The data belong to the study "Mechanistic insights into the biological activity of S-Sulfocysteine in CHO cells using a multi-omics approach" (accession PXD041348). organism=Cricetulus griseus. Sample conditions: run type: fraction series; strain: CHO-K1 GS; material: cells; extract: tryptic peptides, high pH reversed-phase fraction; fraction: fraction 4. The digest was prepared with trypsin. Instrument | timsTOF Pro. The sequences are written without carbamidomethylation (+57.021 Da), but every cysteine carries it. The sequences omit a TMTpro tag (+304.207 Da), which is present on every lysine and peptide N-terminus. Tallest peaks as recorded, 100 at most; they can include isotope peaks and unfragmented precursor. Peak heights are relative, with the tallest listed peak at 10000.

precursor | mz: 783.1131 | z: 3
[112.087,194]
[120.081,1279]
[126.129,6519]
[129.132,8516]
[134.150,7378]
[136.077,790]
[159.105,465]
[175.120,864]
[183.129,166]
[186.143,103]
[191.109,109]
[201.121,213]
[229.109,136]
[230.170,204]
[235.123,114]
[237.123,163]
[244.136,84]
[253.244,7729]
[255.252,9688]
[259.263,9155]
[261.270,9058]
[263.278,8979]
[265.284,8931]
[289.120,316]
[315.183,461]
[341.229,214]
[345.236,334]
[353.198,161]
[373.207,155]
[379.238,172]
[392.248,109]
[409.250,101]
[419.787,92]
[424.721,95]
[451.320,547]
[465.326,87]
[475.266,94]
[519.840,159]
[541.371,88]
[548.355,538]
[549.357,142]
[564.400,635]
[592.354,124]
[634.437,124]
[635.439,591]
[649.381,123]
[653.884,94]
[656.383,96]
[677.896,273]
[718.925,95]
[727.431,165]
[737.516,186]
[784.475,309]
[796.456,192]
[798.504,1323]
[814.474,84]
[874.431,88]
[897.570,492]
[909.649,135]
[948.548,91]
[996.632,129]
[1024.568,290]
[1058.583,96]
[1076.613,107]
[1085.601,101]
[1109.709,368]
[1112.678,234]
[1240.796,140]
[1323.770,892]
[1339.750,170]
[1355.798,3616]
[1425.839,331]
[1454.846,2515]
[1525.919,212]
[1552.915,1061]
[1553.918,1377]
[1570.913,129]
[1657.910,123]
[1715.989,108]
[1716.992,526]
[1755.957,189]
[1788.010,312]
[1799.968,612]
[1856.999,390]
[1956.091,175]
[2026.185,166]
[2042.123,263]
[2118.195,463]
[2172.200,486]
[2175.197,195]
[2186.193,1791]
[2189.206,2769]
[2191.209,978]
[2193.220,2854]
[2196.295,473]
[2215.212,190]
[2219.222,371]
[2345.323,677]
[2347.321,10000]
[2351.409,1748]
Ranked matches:
#1 SVTGFLDKNNDLLFR, 90%
Modifications: only the fixed ones
Molecular formula: C94[13C]14H173N23[15N]4O30
Monoisotopic mass: 2346.3193 Da
Share of listed intensity explained: 32%
Organism: Cricetulus griseus
Residues whose order the peaks leave open: L6-D7, K8-N9, N10-D11
Peaks accounted for:
m/z 112.087: imm R-NH3
m/z 120.081: imm F
m/z 126.129: tag reporter
m/z 129.132: tag reporter
m/z 134.150: tag reporter
m/z 175.120: y1
m/z 392.248: b1
m/z 548.355: y4
m/z 549.357: y4 isotope
m/z 592.354: b3
m/z 649.381: b4
m/z 653.884: y8-NH3++
m/z 796.456: b5
m/z 874.431: y7-NH3
m/z 1024.568: b7
m/z 1323.770: y8
m/z 1552.915: b9-H2O
m/z 1553.918: b9-H2O isotope
m/z 1570.913: b9
m/z 1755.957: y12
m/z 1799.968: b11
m/z 1856.999: y13
m/z 1956.091: y14
m/z 2026.185: b13
m/z 2347.321: parent